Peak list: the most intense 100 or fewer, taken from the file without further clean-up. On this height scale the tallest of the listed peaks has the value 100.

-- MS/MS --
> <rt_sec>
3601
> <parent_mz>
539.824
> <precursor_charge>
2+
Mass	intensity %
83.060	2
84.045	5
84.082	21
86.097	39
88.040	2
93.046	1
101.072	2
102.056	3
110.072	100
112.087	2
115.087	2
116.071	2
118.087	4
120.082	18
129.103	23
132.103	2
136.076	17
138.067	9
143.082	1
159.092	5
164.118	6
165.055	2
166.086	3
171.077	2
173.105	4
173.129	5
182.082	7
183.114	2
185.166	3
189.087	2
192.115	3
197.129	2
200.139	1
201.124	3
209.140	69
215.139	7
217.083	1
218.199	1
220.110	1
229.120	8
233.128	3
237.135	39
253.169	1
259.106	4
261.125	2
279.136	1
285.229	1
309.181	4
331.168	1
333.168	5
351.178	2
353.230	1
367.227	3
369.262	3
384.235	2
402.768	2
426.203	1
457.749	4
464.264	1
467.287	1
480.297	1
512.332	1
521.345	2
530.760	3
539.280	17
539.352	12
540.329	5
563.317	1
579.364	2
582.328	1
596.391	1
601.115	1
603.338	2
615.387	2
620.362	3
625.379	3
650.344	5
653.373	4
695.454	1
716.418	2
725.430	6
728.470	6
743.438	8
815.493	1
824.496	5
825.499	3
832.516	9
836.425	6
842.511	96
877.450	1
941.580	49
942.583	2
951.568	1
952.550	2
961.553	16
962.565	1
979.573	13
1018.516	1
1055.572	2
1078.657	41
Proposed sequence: HVNIRLVEV, 0.99
Elemental formula: C48H83N15O13
Calculated monoisotopic mass: 1077.6295 Da
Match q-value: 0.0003
Taxon: Homo sapiens
Measured neutral mass: 1077.633 Da
Order not fixed by the main ion series: none
Explained peaks: 110.07 (imm. H), 842.51 (y7), 209.14 (a2), 941.58 (y8), 237.14 (b2), 86.10 (imm. L/I), 961.55 (b8), 832.52 (b7), 229.12 (y2-H2O), 728.47 (y6), 824.50 (y7-H2O), 84.05 (imm. E-H2O), 333.17 (b3-H2O), 118.09 (y1), 825.50 (y7-H2O M+1), 102.06 (imm. E), 620.36 (b5), 369.26 (int RLV), 367.23 (b6++), 716.42 (b6-NH3), 615.39 (y5), 112.09 (imm. R-NH3), 942.58 (y8 M+1), 351.18 (b3), 603.34 (b5-NH3), 384.24 (int NIR), 464.26 (b4), 815.49 (b7-NH3)

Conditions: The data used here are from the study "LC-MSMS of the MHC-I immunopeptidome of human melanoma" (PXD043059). The sample was obtained from Homo sapiens. Take into account that no protease digestion was applied to these peptides. Instrument = orbitrap.